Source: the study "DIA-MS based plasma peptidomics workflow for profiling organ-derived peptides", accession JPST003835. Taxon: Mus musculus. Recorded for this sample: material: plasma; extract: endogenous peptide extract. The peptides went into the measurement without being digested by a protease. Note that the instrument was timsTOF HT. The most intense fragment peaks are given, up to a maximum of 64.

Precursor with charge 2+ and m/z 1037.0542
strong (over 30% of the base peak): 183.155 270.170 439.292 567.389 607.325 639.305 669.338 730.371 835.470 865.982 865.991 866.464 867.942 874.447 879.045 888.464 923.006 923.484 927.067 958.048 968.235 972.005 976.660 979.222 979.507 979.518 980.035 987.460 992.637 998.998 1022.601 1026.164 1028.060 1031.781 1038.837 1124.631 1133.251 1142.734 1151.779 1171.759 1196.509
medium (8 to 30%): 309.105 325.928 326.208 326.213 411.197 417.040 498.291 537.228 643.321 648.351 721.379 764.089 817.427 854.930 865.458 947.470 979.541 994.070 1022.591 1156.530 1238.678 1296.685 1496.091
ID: DLPGQQPVSEQAQQKLPLP
Estimated confidence: 99%
Chemical formula: C91H149N25O30
Theoretical neutral mass: 2072.0902 Da
Matched intensity: 19%
Bonds covered: 9 of 18
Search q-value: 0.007
From protein: Alpha-2-antiplasmin (Serpinf2, Q61247)
Neutral mass: 2072.094 Da
Order not fixed by the main ion series: P3-Q6, P7-V8, S9-E10, Q11-Q14, P17-L18
Marked peaks: 326.208 y3 | 439.292 y4 | 567.389 y5 | 1022.601 y9 | 1238.678 y11 | 923.006 y17^2 | 979.541 y18^2 | 639.305 b6 | 874.447 b16^2 | 979.518 b18^2 | 817.427 b8-H2O | 865.458 b16-H2O^2 | 1028.060 prec-H2O^2